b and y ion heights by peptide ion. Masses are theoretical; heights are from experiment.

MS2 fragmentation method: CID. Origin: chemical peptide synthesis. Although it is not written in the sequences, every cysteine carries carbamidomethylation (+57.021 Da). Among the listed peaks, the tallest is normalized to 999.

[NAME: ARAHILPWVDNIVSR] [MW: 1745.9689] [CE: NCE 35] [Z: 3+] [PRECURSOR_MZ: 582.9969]
m/z | norm. int. | label
228.1455 | 20 | b2
262.1510 | 10 | y2
275.1664 | 30 | b5 2+
331.7085 | 110 | b6 2+
361.2194 | 50 | y3
380.2348 | 20 | b7 2+
401.7245 | 20 | y7 2+
436.2415 | 80 | b4
473.2745 | 80 | b8 2+
474.3035 | 20 | y4
522.8087 | 130 | b9 2+
543.2905 | 999 | y9 2+
549.3256 | 170 | b5
588.3464 | 10 | y5
599.8326 | 30 | y10 2+
637.3436 | 20 | b11 2+
662.4097 | 679 | b6
693.8857 | 100 | b12 2+
703.3734 | 120 | y6
724.9041 | 40 | y12 2+
743.4199 | 40 | b13 2+
759.4624 | 10 | b7
786.9359 | 20 | b14 2+
802.4418 | 70 | y7
945.5417 | 20 | b8
988.5211 | 20 | y8
1085.5739 | 120 | y9

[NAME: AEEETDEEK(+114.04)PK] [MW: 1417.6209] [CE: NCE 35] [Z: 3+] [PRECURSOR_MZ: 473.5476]
m/z | norm. int. | label
147.1128 | 20 | y1
201.0870 | 270 | b2
244.1656 | 240 | y2
308.1767 | 30 | y4 2+
330.1296 | 50 | b3
372.6980 | 90 | y5 2+
430.2114 | 110 | y6 2+
459.1722 | 200 | b4
480.7353 | 30 | y7 2+
486.3035 | 120 | y3
545.2566 | 120 | y8 2+
560.2198 | 60 | b5
588.2386 | 120 | b9 2+
609.7779 | 999 | y9 2+
615.3461 | 110 | y4
636.7650 | 40 | b10 2+
674.2991 | 140 | y10 2+
675.2468 | 110 | b6
744.3887 | 30 | y5
804.2894 | 50 | b7
859.4156 | 10 | y6
960.4633 | 20 | y7

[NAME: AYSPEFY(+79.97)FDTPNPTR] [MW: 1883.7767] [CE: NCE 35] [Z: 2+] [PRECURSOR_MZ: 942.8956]
m/z | norm. int. | label
373.2194 | 60 | y3
419.1925 | 10 | b4
487.2623 | 10 | y4
548.2351 | 20 | b5
584.3151 | 300 | y5
685.3628 | 180 | y6
695.3035 | 40 | b6
733.8030 | 30 | y11 2+
782.3294 | 999 | y12 2+
800.3897 | 80 | y7
825.8454 | 490 | y13 2+
907.3771 | 60 | y14 2+
947.4581 | 20 | y8
1085.4016 | 40 | b8
1190.4878 | 150 | y9
1200.4286 | 90 | b9
1301.4762 | 120 | b10
1337.5562 | 120 | y10
1398.5289 | 20 | b11
1512.5719 | 30 | b12
1563.6516 | 50 | y12
1650.6836 | 20 | y13
1710.6724 | 20 | b14

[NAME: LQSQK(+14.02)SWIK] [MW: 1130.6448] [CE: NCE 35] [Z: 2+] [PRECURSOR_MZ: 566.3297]
m/z | norm. int. | label
242.1499 | 200 | b2
260.1969 | 110 | y2
300.1792 | 10 | b5 2+
329.1819 | 30 | b3
402.2423 | 10 | y6 2+
436.7349 | 80 | b7 2+
446.2762 | 370 | y3
457.2405 | 20 | b4
493.2769 | 40 | b8 2+
509.7876 | 360 | y8 2+
533.3082 | 160 | y4
599.3511 | 50 | b5
675.4188 | 100 | y5
686.3832 | 100 | b6
803.4774 | 90 | y6
872.4625 | 549 | b7
890.5094 | 999 | y7
985.5466 | 849 | b8
1018.5680 | 10 | y8

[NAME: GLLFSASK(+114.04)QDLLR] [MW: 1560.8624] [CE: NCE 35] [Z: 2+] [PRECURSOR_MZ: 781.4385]
m/z | norm. int. | label
284.1969 | 170 | b3
288.2030 | 160 | y2
401.2871 | 280 | y3
431.2653 | 90 | b4
443.7589 | 20 | y6 2+
487.2749 | 60 | y7 2+
516.3140 | 350 | y4
518.2973 | 70 | b5
522.7935 | 70 | y8 2+
523.7851 | 10 | b9 2+
566.3094 | 130 | y9 2+
581.2986 | 20 | b10 2+
589.3344 | 140 | b6
639.8437 | 869 | y10 2+
644.3726 | 669 | y5
676.3665 | 90 | b7
694.3826 | 30 | b12 2+
696.3857 | 490 | y11 2+
752.9277 | 200 | y12 2+
886.5105 | 390 | y6
918.5043 | 240 | b8
973.5425 | 999 | y7
1044.5796 | 569 | y8
1046.5629 | 210 | b9
1131.6117 | 949 | y9
1161.5898 | 150 | b10
1274.6740 | 150 | b11
1278.6801 | 240 | y10
1387.7579 | 260 | b12
1391.7642 | 20 | y11

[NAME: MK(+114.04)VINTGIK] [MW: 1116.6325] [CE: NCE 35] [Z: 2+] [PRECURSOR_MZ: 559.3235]
m/z | norm. int. | label
260.1969 | 20 | y2
317.2183 | 40 | y3
374.1856 | 270 | b2
418.2660 | 70 | y4
473.2541 | 230 | b3
486.2708 | 20 | b8 2+
493.8033 | 290 | y8 2+
532.3090 | 220 | y5
586.3381 | 90 | b4
645.3930 | 390 | y6
700.3810 | 40 | b5
744.4614 | 999 | y7
801.4287 | 10 | b6
858.4502 | 30 | b7
971.5342 | 70 | b8
986.5993 | 40 | y8

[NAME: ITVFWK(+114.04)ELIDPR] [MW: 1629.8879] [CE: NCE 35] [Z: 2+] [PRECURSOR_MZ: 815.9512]
m/z | norm. int. | label
272.1717 | 999 | y2
387.1987 | 180 | y3
461.2758 | 20 | b4
500.2827 | 70 | y4
585.8170 | 30 | y8 2+
613.3668 | 80 | y5
647.3552 | 20 | b5
659.3511 | 70 | y9 2+
680.3690 | 50 | b10 2+
708.8853 | 100 | y10 2+
742.4094 | 160 | y6
759.4092 | 100 | y11 2+
889.4930 | 100 | b6
984.5472 | 140 | y7
1018.5356 | 60 | b7
1131.6198 | 120 | b8
1170.6266 | 90 | y8
1244.7037 | 450 | b9
1317.6949 | 50 | y9
1359.7307 | 749 | b10

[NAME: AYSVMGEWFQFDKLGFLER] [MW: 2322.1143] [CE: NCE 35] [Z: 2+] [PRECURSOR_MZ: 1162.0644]
m/z | norm. int. | label
417.2456 | 73 | y3
421.2082 | 15 | b4
552.2487 | 44 | b5
562.8086 | 15 | y9 2+
564.3140 | 88 | y4
621.3355 | 309 | y5
734.4196 | 309 | y6
738.3127 | 103 | b7
793.4117 | 162 | y12 2+
795.3583 | 132 | b13 2+
857.9330 | 73 | y13 2+
862.5145 | 896 | y7
886.4437 | 309 | y14 2+
924.3920 | 132 | b8
951.9640 | 470 | y15 2+
977.5414 | 382 | y8
1001.4982 | 250 | y16 2+
1010.4873 | 15 | b17 2+
1045.0142 | 500 | y17 2+
1071.4604 | 367 | b9
1075.0085 | 103 | b18 2+
1124.6099 | 999 | y9
1126.5459 | 279 | y18 2+
1199.5190 | 103 | b10
1252.6685 | 573 | y10
1346.5874 | 103 | b11
1399.7368 | 940 | y11
1461.6144 | 191 | b12
1585.8162 | 705 | y12
1589.7094 | 103 | b13
1702.7933 | 441 | b14
1714.8588 | 162 | y13
1759.8148 | 132 | b15
1771.8802 | 455 | y14
1902.9208 | 279 | y15
1906.8833 | 88 | b16

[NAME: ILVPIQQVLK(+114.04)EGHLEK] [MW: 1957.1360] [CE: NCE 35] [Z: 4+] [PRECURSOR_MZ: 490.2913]
m/z | norm. int. | label
227.1754 | 110 | b2
326.2438 | 50 | b3
423.2966 | 10 | b4
432.2420 | 20 | y10 3+
474.9282 | 10 | y11 3+
477.7538 | 20 | y7 2+
534.2958 | 90 | y8 2+
536.3807 | 30 | b5
544.9738 | 709 | y13 3+
577.9966 | 999 | y14 3+
583.8300 | 100 | y9 2+
615.6913 | 10 | y15 3+
647.8593 | 70 | y10 2+
712.3624 | 20 | y6
792.4978 | 20 | b7
816.9570 | 40 | y13 2+

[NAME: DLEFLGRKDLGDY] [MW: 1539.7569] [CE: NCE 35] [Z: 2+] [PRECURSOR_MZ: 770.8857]
m/z | norm. int. | label
229.1183 | 80 | b2
297.1081 | 50 | y2
354.1296 | 30 | y3
358.1609 | 110 | b3
416.2216 | 20 | b7 2+
462.2327 | 30 | y8 2+
467.2137 | 60 | y4
480.2691 | 40 | b8 2+
505.2293 | 140 | b4
518.7747 | 60 | y9 2+
537.7825 | 170 | b9 2+
582.2406 | 390 | y5
592.3090 | 280 | y10 2+
594.3246 | 130 | b10 2+
618.3134 | 40 | b5
622.8353 | 370 | b11 2+
656.8303 | 350 | y11 2+
675.3348 | 20 | b6
680.3488 | 999 | b12 2+
710.3356 | 80 | y6
713.3723 | 569 | y12 2+
831.4359 | 90 | b7
866.4366 | 30 | y7
923.4581 | 280 | y8
959.5309 | 150 | b8
1036.5422 | 240 | y9
1074.5579 | 150 | b9
1183.6106 | 110 | y10
1187.6418 | 30 | b10
1244.6633 | 30 | b11
1312.6532 | 50 | y11